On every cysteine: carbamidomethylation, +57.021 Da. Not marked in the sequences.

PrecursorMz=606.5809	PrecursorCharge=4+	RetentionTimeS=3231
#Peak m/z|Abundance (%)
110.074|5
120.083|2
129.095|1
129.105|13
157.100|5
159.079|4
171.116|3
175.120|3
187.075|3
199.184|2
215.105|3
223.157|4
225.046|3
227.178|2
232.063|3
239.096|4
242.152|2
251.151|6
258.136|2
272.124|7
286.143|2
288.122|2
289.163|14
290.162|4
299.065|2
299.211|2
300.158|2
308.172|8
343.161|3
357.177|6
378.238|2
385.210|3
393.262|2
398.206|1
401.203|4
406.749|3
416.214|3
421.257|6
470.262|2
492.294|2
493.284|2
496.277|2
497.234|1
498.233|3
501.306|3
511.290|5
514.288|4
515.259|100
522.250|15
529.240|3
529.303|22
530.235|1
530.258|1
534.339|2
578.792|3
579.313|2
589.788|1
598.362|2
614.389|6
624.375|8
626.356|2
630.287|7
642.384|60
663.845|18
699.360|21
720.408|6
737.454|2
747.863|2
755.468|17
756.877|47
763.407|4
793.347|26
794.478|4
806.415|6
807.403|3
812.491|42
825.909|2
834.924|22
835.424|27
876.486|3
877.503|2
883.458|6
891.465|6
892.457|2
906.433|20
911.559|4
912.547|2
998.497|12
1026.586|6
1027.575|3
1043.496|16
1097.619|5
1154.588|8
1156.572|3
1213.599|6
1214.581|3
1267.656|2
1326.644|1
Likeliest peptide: KGTELLLGVDALGLHIYDPENR
P(correct): 99%
Modifications: none; Mass error: +3.7 ppm; Share of listed intensity explained: 81%; Bonds covered: 17 of 21; Organism: Homo sapiens; Residues the ladder does not order: K1-E4, P19-E20
Assignments: 175.120 y1, 289.163 y2, 515.259 y4, 258.136 y4(2+), 630.287 y5, 793.347 y6, 906.433 y7, 1043.496 y8, 522.250 y8(2+), 1156.572 y9, 578.792 y9(2+), 1213.599 y10, 663.845 y11(2+), 699.360 y12(2+), 756.877 y13(2+), 806.415 y14(2+), 834.924 y15(2+), 891.465 y16(2+), 416.214 b4, 529.303 b5, 642.384 b6, 755.468 b7, 378.238 b7(2+), 812.491 b8, 406.749 b8(2+), 911.559 b9, 1026.586 b10, 1097.619 b11, 498.233 y4-17, 398.206 b4-18, 511.290 b5-18, 624.375 b6-18, 737.454 b7-18, 794.478 b8-18, 501.306 a5, 614.389 a6, 215.105 internal VD, 223.157 internal LH-28, 227.178 internal LL, 242.152 internal ALG, 251.151 internal LH, 272.124 internal GVD, 286.143 internal VDA, 288.122 internal GTE, 300.158 internal DAL, 308.172 internal GLH, 343.161 internal GVDA, 357.177 internal DALG, 385.210 internal LGVD, 401.203 internal GTEL, 421.257 internal LGLH, 529.240 internal HIYD, 835.424 y15(2+) isotope

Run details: The analysed material came from Homo sapiens. Protein digestion was performed with trypsin. Note that fragmentation was by HCD.